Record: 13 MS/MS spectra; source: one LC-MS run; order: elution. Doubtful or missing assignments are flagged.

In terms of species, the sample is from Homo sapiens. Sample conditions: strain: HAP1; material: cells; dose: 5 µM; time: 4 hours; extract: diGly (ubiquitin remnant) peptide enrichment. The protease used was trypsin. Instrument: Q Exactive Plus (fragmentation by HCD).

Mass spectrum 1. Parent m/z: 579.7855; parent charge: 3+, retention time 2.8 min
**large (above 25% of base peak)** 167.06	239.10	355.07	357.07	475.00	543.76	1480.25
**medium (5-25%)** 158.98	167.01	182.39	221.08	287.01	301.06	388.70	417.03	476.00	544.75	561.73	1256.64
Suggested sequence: no reliable match
Precursor neutral mass: 1736.335 Da

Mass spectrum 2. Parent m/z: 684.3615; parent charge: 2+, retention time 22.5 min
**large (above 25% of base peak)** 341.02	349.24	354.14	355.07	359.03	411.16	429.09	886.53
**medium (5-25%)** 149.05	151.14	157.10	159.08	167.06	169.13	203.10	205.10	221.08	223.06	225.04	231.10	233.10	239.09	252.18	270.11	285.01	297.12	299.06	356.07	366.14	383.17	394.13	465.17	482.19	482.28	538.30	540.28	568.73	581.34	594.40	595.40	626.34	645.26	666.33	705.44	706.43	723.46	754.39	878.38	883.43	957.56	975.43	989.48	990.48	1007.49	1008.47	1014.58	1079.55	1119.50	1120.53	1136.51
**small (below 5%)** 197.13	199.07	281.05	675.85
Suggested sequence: none found
Precursor neutral mass: 1366.708 Da

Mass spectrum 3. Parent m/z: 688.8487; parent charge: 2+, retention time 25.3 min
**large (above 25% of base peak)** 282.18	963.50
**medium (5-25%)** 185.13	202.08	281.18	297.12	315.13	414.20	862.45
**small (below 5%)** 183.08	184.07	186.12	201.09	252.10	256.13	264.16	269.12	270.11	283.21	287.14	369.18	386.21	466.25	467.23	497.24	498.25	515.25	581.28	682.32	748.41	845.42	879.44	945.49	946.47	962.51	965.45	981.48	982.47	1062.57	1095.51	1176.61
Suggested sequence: no peptide assigned
Precursor neutral mass: 1375.683 Da

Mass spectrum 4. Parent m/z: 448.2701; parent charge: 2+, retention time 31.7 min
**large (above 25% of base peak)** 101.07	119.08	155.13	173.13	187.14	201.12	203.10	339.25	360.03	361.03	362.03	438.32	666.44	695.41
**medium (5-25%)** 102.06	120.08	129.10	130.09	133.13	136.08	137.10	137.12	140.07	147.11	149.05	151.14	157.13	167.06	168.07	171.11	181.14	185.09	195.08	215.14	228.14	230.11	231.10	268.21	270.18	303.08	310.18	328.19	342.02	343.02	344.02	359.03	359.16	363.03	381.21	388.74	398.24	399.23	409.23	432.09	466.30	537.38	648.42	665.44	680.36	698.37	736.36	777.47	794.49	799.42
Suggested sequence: not identified
Precursor neutral mass: 894.526 Da

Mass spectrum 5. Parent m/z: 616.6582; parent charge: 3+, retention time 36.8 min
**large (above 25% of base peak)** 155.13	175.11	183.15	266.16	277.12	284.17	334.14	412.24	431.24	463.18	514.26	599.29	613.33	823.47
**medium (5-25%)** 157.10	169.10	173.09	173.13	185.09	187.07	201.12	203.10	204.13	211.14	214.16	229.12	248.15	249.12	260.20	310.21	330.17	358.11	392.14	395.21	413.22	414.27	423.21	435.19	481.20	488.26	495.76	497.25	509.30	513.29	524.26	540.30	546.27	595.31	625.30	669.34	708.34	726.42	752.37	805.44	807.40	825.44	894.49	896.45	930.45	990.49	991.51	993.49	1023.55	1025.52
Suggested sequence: no confident match
Precursor neutral mass: 1846.953 Da

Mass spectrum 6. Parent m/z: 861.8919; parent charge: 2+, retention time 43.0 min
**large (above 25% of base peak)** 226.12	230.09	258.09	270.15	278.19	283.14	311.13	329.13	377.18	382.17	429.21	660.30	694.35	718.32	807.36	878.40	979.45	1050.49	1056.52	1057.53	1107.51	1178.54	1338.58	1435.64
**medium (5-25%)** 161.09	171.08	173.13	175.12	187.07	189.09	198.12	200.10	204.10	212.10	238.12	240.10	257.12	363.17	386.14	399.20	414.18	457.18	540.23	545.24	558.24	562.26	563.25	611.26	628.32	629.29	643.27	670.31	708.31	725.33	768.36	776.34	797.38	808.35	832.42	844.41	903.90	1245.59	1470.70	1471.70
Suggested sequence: no reliable match
Precursor neutral mass: 1721.769 Da
A peptide near this m/z would explain some peaks: QQAAYYAQTSPQGMPQHPPAPQGQ (3+, m/z 861.07): 204.10 -> y(2); 257.12 -> b(2); 399.20 -> b(4); 429.21 -> y(4); 562.26 -> b(5); 694.35 -> y(7); 1056.52 -> y(10)

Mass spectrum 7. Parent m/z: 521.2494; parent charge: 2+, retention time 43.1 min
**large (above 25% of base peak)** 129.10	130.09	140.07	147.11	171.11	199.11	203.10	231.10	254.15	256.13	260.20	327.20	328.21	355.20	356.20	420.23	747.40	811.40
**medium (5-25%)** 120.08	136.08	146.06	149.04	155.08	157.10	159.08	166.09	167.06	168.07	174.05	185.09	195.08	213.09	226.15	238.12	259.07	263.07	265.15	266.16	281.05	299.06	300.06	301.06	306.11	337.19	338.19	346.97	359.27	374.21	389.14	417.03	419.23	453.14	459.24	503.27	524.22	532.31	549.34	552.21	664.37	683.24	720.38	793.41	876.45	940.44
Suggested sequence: unknown
Precursor neutral mass: 1040.484 Da

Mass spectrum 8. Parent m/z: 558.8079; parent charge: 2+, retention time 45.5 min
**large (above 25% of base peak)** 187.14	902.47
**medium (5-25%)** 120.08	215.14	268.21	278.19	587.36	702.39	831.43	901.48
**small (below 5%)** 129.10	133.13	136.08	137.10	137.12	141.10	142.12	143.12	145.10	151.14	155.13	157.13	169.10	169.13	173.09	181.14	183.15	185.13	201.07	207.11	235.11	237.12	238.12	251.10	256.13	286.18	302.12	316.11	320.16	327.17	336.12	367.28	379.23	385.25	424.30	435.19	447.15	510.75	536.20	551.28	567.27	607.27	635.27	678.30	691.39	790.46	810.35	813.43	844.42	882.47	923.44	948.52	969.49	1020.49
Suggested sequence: unknown
Precursor neutral mass: 1115.601 Da

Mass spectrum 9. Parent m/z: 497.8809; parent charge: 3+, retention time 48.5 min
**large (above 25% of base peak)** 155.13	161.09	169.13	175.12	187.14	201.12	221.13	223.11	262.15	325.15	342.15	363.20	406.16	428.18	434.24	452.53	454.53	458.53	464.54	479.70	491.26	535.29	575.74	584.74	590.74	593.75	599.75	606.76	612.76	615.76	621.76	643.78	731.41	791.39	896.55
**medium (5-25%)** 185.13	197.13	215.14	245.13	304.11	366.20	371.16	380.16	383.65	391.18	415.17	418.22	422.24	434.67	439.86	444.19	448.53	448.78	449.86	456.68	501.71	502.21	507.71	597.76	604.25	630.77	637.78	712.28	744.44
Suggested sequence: no peptide assigned
Precursor neutral mass: 1490.621 Da

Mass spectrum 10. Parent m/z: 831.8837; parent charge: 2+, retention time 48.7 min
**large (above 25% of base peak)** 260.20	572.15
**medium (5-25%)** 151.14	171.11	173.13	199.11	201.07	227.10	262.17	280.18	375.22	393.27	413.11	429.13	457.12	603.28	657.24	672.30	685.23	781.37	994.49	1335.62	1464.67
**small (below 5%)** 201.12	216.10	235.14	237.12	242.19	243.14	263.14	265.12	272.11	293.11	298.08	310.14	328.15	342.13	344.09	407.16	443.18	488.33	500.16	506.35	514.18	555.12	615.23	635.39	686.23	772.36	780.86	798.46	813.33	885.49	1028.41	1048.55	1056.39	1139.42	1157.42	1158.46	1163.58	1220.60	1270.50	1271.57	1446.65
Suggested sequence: unassigned
Precursor neutral mass: 1661.753 Da

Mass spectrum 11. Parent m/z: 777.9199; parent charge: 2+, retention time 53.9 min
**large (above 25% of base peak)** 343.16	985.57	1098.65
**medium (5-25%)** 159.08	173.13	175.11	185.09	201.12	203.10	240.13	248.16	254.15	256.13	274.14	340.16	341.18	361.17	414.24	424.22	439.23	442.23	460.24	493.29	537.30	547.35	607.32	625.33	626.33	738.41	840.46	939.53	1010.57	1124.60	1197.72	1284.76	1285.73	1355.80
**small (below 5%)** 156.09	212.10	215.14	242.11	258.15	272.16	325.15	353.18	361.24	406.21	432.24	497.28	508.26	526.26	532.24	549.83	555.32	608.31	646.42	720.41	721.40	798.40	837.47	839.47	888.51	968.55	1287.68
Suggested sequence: no peptide assigned
Precursor neutral mass: 1553.825 Da

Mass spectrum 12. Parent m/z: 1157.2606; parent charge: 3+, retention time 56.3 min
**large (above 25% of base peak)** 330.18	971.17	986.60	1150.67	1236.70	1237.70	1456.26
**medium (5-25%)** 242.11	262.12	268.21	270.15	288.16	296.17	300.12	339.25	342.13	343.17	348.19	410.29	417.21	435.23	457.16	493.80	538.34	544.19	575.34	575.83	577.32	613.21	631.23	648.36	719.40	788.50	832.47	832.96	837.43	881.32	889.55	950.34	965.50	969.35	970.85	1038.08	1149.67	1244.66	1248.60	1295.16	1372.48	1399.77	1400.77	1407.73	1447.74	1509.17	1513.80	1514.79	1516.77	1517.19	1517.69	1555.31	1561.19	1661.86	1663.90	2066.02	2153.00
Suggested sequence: unknown
Precursor neutral mass: 3468.760 Da

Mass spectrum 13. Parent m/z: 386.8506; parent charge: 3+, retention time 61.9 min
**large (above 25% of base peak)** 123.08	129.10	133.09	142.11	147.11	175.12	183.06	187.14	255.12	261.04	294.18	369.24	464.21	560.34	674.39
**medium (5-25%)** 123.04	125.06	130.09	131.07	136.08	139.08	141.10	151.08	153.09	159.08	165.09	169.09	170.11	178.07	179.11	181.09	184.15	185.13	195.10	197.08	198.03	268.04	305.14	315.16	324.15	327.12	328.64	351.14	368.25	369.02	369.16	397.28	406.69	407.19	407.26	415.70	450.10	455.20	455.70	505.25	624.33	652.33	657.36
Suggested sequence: not identified
Precursor neutral mass: 1157.530 Da